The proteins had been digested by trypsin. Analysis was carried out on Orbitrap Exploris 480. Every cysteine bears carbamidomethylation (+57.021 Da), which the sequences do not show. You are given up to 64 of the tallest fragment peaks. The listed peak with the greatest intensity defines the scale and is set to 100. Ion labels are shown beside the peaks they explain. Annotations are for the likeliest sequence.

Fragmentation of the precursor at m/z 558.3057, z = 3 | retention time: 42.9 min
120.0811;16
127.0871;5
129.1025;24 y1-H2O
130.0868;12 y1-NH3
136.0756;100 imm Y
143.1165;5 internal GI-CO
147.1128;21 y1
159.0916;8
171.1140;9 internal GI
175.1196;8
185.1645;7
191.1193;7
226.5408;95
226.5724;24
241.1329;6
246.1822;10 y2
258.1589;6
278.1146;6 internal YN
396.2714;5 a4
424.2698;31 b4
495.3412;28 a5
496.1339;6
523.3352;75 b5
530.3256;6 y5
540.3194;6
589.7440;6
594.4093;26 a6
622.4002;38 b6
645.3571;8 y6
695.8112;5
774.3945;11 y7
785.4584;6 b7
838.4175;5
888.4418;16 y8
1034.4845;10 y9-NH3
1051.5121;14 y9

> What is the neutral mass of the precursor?
The m/z less the proton mass (1.00728), all multiplied by 3, is 1671.895 Da.

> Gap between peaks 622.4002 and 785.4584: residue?
Gap 163.0582: tyrosine (Y), residue mass 163.0633.

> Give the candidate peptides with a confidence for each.
RGPLVVYNEDNGIVK
Match confidence: 99%